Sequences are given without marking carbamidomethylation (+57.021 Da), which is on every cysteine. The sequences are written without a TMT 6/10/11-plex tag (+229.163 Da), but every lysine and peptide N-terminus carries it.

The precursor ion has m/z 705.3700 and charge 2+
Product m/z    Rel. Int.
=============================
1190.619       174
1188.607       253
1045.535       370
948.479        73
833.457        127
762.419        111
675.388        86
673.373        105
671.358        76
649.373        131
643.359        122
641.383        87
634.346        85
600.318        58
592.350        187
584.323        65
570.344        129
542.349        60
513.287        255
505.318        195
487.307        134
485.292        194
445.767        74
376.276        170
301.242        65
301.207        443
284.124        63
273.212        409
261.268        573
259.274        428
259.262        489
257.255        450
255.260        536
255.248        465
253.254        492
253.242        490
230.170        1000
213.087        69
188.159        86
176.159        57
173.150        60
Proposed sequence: APDASM(+15.99)SEK - high, 99%
Molecular formula: C53[13C]8H102N12[15N]2O21S
Precursor error: -1.4 ppm
Bonds covered: 7 of 8
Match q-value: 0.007
Measured neutral mass: 1408.725 Da
Order taken from the database: P2-D3
Peak identities:
- intact tag, 230.170
- b1, 301.207
- a1, 273.212
- y8-CH4SO, 1045.535
- b3, 513.287
- y2, 505.318
- a3, 485.292
- y3, 592.350
- y1, 376.276
- y2-H2O, 487.307
- y6-CH4SO, 833.457
- a5, 643.359
- y5-CH4SO, 762.419
- parent-CH4SO++, 673.373
- y4-CH4SO, 675.388
- b5, 671.358
- y7-CH4SO, 948.479
- b4, 584.323
- int(PDA), 284.124

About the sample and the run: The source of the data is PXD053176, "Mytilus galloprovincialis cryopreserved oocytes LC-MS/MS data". Sample origin: Mytilus galloprovincialis. Experimental condition: material: oocytes; multiplexed conditions: seawater control, DMSO 1.5 M, ethylene glycol 1.5 M, each cryoprotectant with flash freezing or monitored slow freezing; fraction: 3. Peptides were generated by digestion with trypsin. Instrument: LTQ Orbitrap Elite.